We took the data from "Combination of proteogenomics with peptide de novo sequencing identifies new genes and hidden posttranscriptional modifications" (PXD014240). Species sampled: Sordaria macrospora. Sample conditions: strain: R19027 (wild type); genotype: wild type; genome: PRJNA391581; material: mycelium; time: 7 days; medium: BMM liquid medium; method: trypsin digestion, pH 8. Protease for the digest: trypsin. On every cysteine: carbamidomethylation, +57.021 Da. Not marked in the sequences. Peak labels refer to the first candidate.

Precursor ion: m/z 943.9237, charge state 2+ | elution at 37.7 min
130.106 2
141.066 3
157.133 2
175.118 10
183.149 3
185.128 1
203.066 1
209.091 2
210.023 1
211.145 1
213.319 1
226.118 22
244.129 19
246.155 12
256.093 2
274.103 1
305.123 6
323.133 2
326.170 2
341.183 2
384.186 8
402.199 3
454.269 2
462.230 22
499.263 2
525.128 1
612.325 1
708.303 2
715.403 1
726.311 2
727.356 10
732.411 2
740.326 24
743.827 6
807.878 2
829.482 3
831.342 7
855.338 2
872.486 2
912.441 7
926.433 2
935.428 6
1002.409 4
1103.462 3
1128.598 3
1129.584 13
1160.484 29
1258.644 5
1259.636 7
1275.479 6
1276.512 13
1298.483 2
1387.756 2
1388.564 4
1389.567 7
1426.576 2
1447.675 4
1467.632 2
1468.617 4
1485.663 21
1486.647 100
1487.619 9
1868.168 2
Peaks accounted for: 175.118 y1; 462.230 y4; 740.326 y6; 855.338 y7; 1002.409 y8; 1103.462 y9; 1160.484 y10; 1485.663 y13; 274.103 b3; 402.199 b4; 612.325 b6; 727.356 b7; 1467.632 y13-H2O; 1468.617 y13-NH3; 141.066 b2-H2O; 256.093 b3-H2O; 384.186 b4-H2O; 935.428 parent-NH3++; 326.170 PLD internal; 341.183 DKP internal
Leading candidate: GTDKPLDGTFDYDASER
Confidence: firm
Modifications: none
Elemental formula: C80H119N21O32
Cleavages seen: 10 of 16
Protein: Ubiquitin carboxyl-terminal hydrolase (SMACR_02561, A0A8S8ZF61)
Residues: 68-84
Taxon: Sordaria macrospora
Neutral mass: 1885.833 Da